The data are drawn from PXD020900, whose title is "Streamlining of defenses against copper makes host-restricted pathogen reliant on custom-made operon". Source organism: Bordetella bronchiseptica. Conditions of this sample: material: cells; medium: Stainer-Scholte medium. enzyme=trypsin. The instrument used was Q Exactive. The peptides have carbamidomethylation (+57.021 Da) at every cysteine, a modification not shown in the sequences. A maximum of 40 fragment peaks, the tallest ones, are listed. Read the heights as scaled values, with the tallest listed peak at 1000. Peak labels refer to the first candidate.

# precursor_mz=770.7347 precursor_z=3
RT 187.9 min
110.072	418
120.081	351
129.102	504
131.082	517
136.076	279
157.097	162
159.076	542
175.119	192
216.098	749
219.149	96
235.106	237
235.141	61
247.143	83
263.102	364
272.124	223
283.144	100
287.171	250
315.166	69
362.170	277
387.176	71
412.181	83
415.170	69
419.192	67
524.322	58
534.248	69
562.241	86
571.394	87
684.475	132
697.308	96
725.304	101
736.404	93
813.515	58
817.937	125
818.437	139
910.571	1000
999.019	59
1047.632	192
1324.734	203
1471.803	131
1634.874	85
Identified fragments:
mz,ion
175.12,y_1
571.39,y_5
684.48,y_6
813.52,y_7
910.57,y_8
1047.63,y_9
524.32,y_9²⁺
1324.73,y_12
1471.80,y_13
736.40,y_13²⁺
1634.87,y_14
817.94,y_14²⁺
159.08,b_2
216.10,b_3
315.17,b_4
412.18,b_5-H2O
131.08,a_2
287.17,a_4
129.10,internal-GV-CO
157.10,internal-GV
219.15,internal-FV-CO
235.11,internal-DF-CO
247.14,internal-FV
263.10,internal-DF
272.12,internal-GVD
362.17,internal-VDF
415.17,internal-GGYH
419.19,internal-GVDF
110.07,imm H
120.08,imm F
136.08,imm Y
818.44,y_14²⁺ 13C
Potential peptides: {"SAGVDFVYFGGYHPELGLLLR": 0.99}
PTMs: none; Calculated monoisotopic mass: 2309.1845 Da; Precursor mass error: -0.9 ppm; Order taken from the database: S1-A2, D5-V7, G10-Y12, G17-L20